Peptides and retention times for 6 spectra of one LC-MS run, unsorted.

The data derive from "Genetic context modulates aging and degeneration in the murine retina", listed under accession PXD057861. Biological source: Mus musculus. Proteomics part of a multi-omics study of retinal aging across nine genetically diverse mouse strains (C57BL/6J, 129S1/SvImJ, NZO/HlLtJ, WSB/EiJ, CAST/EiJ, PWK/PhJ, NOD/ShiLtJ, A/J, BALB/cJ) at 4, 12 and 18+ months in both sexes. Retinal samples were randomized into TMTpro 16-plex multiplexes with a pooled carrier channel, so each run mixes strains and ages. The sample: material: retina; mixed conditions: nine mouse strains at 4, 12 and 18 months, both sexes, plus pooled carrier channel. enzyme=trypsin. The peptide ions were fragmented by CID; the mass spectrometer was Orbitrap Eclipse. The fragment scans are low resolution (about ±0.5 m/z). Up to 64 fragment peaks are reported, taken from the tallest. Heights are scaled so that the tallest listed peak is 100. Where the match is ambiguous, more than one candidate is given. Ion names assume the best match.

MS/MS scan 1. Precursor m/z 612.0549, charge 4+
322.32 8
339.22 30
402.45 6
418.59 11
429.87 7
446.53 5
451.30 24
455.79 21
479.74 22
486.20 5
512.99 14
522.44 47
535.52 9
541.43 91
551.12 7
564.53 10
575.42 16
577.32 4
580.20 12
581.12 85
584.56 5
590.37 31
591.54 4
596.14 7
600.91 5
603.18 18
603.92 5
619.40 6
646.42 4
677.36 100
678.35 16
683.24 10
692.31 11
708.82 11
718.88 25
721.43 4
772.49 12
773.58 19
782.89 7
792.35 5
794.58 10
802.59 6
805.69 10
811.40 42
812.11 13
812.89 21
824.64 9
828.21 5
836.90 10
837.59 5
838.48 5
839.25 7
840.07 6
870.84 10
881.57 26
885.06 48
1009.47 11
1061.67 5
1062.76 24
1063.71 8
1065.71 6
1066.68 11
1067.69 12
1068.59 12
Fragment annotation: y2 +FR = 322.32 | y3 +E = 451.30 | y4 +E = 580.20 | y5 +P = 677.36 | y5^2 = 339.22 | y6 +F = 824.64 | y7 +G = 881.57 | y8 +Q = 1009.47 | y13^2 = 794.58 | b4 = 721.43 | b5^2 +H = 429.87 | b8^2 +LEH = 619.40 | b10^2 +QA = 718.88 | b10^3 = 479.74 | b11^2 +Q = 782.89 | b11^3 = 522.44 | b12^2 +G = 811.40 | b13^2 +F = 885.06 | b13^3 = 590.37 | b16^2 +PEE = 1062.76 | a3 = 564.53 | y5 M+1 = 678.35
Interpretation: [TMTpro]-GVMEHLEHQAQGFPEEFR
Probability correct: 99%
tR = 81.0 min

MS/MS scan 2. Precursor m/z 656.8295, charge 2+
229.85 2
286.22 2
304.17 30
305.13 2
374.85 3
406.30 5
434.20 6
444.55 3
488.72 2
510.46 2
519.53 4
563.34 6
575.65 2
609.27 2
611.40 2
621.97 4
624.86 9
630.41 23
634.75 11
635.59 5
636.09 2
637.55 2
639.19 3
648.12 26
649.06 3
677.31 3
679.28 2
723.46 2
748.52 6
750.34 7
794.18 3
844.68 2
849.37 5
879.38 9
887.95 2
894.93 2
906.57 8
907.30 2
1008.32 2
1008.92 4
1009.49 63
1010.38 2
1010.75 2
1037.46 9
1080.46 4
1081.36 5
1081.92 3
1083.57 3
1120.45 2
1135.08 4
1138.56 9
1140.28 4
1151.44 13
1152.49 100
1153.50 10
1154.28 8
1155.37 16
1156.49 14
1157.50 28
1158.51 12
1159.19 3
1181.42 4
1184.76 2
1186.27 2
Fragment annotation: y7 = 750.34 | y8 +E = 879.38 | b1 +[TMTpro]-E = 434.20 | b2 +E = 563.34 | b3 +N = 677.31 | b5 +AT = 849.37 | b6 +G = 906.57 | b7 +M = 1037.46 | b8 +T = 1138.56 | b8-H2O = 1120.45 | a1 = 406.30 | a7 = 1009.49 | precursor-H2O^2 = 648.12
Interpretation: [TMTpro]-EENATGMTR
Probability correct: 99%
tR = 31.2 min

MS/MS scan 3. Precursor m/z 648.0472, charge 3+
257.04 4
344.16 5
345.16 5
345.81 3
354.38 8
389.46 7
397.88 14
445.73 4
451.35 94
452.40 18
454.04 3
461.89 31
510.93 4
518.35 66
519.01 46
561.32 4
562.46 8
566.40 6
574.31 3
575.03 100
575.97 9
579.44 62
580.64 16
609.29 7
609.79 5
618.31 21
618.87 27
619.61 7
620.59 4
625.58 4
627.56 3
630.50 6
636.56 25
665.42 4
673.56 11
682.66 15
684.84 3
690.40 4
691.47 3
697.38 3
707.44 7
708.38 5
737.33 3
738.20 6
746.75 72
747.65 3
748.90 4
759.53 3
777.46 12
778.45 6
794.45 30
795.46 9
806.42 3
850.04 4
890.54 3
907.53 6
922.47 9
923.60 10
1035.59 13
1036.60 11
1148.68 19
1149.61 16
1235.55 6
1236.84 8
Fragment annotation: y1 +K[TMTpro] = 451.35 | y2 +Q = 579.44 | y3 +Q = 707.44 | y3^2 = 354.38 | y4 +S = 794.45 | y4^2 = 397.88 | y5 +L = 907.53 | y6^2 +L = 510.93 | b4 = 665.42 | b6 +QE = 922.47 | b6^2 = 461.89 | b7 +L = 1035.59 | b7^2 = 518.35 | b8 +L = 1148.68 | b8^2 = 575.03 | b9^2 +S = 618.31 | b10^2 +Q = 682.66 | b11^2 +Q = 746.75 | y2-NH3 = 562.46 | y3-NH3 = 690.40 | y4-NH3 = 777.46 | y5-NH3 = 890.54 | b10-H2O^2 = 673.56 | y1 M+1 = 452.40 | y2 M+1 = 580.64 | y4-NH3 M+1 = 778.45 | y4 M+1 = 795.46
Interpretation: [TMTpro]-FGGVQELLSQQK[TMTpro]
Probability correct: 99%
tR = 101.7 min

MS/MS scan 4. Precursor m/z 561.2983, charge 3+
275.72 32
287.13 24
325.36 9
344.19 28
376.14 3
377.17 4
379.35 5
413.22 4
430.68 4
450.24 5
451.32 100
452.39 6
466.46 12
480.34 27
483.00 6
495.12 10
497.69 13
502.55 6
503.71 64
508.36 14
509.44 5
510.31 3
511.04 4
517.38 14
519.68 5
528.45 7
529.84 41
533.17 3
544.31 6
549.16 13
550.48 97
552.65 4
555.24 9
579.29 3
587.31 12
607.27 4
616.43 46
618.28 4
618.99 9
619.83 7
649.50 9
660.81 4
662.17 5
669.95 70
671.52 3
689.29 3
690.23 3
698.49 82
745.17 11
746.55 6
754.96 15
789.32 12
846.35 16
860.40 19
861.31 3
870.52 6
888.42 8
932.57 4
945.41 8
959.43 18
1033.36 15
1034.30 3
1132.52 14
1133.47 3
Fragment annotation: y1 +K[TMTpro] = 451.32 | y2 +V = 550.48 | y2^2 = 275.72 | y3 +V = 649.50 | y3^2 = 325.36 | y7^2 = 528.45 | y10^2 +PEG = 669.95 | y11^2 +G = 698.49 | y12^2 +L = 754.96 | b2 +[Acetyl]-ML = 287.13 | b3 +G = 344.19 | b9 = 870.52 | b10 +Y = 1033.36 | b10^2 = 517.38 | b11 +V = 1132.52 | b12^2 +V = 616.43 | b10-H2O^2 = 508.36 | b12-H2O^2 = 607.27 | a4 = 413.22 | y1 M+1 = 452.39 | b10 M+1 = 1034.30 | b11 M+1 = 1133.47
Interpretation: [Acetyl]-MLGPEGGEGYVVK[TMTpro]
Probability correct: 99%
tR = 103.7 min

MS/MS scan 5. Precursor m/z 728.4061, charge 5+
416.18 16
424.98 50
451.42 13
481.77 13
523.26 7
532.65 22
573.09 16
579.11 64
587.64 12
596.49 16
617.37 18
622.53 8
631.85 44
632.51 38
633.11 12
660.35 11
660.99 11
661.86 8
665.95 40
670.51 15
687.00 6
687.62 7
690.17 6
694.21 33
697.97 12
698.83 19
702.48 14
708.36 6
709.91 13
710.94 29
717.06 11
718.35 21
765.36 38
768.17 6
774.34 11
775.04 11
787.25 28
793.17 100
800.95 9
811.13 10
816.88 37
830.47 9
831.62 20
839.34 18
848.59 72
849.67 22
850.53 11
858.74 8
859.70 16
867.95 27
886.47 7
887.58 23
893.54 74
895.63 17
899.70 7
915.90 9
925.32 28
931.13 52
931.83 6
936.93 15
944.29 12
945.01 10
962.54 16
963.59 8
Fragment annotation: y1 +K[TMTpro] = 451.42 | y5 = 848.59 | y5^2 = 424.98 | y16^3 = 793.17 | y17^3 +A = 816.88 | b4 = 718.35 | b5 +L = 831.62 | b6 +M = 962.54 | b14^2 = 895.63 | y3-H2O = 632.51 | b12-H2O^2 = 765.36 | b14-H2O^2 = 886.47 | y5 M+1 = 849.67 | b6 M+1 = 963.59
Interpretation: [TMTpro]-NIADLMTQAGVEELDPENK[TMTpro]IPTAQK[TMTpro]
Probability correct: 99%
tR = 117.6 min

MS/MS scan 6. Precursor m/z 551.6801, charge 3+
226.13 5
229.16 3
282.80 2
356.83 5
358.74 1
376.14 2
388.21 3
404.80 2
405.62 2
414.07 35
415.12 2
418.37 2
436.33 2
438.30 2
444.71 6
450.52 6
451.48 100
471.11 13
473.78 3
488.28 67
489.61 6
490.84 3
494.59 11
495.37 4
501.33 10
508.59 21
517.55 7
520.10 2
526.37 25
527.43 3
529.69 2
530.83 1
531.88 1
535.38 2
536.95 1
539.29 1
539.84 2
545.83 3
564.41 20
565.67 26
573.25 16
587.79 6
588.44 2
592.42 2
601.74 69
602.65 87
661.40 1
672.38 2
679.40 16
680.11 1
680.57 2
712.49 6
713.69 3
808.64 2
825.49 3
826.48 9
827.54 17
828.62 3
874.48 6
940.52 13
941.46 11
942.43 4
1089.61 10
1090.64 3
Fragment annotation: y1 +K[TMTpro] = 451.48 | y1^2 = 226.13 | y2 +I = 564.41 | y2^2 = 282.80 | y3 +D = 679.40 | y4 +F = 826.48 | y6^2 +PQ = 526.37 | b1 +[TMTpro]-I = 418.37 | b5 = 827.54 | b6^2 +F = 488.28 | b7 +D = 1089.61 | b8^2 +I = 601.74 | y4-H2O^2 = 404.80 | y4^2 or b5^2 = 414.07 | b5 M+1 = 828.62 | b7 M+1 = 1090.64
Interpretation: [TMTpro]-IALPQFDIK[TMTpro]
Probability correct: 99%
tR = 112.6 min